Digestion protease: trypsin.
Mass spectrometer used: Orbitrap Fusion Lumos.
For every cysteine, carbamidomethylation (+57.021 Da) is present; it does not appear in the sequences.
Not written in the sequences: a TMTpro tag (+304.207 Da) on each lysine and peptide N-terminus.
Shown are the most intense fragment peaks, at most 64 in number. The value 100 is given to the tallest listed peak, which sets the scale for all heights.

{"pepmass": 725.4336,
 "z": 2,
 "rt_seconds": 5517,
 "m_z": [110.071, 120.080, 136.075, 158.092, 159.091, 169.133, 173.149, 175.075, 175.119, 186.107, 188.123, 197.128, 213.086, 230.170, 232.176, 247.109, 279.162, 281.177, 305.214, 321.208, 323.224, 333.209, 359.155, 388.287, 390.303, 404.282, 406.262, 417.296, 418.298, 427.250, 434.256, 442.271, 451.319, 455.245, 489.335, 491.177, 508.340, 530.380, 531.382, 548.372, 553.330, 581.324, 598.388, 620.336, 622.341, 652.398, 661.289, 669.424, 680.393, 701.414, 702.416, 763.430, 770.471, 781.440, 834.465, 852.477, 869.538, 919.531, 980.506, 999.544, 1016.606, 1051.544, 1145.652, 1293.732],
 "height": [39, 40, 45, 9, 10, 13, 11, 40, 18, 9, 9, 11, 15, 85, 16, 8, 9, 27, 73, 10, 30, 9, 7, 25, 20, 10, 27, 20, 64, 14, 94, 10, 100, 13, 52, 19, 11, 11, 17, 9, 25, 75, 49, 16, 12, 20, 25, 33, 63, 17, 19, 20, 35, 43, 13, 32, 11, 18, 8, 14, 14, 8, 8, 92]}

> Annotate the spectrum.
[(451.319, "y1"), (598.388, "y2"), (669.424, "y3"), (770.471, "y4"), (869.538, "y5"), (1016.606, "y6"), (434.256, "b1"), (581.324, "b2"), (680.393, "b3"), (781.440, "b4"), (852.477, "b5"), (999.544, "b6"), (763.430, "b4-H2O"), (834.465, "b5-H2O"), (406.262, "a1"), (553.330, "a2"), (652.398, "a3"), (120.080, "Imm-F"), (305.214, "whole tag")]

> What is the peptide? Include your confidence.
EFVTAFK
Reliability: very high, 99%

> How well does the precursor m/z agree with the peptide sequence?
The calculated m/z is 725.4335, so the error is +0.1 ppm.

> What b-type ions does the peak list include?
b1, b2, b3, b4, b5 and b6.